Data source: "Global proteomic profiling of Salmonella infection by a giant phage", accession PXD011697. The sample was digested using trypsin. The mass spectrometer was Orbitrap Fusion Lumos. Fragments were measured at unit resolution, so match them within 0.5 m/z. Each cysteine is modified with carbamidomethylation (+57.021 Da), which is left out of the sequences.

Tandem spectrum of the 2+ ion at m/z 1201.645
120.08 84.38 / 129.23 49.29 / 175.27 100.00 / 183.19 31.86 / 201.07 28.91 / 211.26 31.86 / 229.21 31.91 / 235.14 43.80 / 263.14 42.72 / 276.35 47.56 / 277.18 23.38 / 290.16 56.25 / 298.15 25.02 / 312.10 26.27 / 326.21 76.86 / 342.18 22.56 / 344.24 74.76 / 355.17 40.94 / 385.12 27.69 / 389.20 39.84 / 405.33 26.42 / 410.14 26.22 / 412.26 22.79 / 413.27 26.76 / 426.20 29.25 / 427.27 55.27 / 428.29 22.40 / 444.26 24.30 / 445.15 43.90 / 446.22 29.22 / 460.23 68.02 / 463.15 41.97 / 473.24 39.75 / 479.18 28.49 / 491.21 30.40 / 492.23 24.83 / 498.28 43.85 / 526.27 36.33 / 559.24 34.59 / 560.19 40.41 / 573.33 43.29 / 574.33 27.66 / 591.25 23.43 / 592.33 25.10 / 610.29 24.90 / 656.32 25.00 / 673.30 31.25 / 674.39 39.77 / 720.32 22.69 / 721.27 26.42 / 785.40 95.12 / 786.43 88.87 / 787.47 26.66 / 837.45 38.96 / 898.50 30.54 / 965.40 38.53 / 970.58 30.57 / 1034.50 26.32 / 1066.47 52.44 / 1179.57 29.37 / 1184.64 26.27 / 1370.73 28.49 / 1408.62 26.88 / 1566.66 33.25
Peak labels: 175.27: y1 | 785.40: y7 | 276.35: b2 | 573.33: b5-H2O | 559.24: y5 | 898.50: y8 | 405.33: b3 | 592.33: y11²⁺ | 591.25: b5 | 720.32: b6
Best match: FKESVESILGETLALPEALAER
Match confidence: 90%
PTMs: none
Elemental formula: C107H176N26O36
Theoretical neutral mass: 2401.2741 Da
Matched intensity: 18%
Bonds covered: 9 of 21
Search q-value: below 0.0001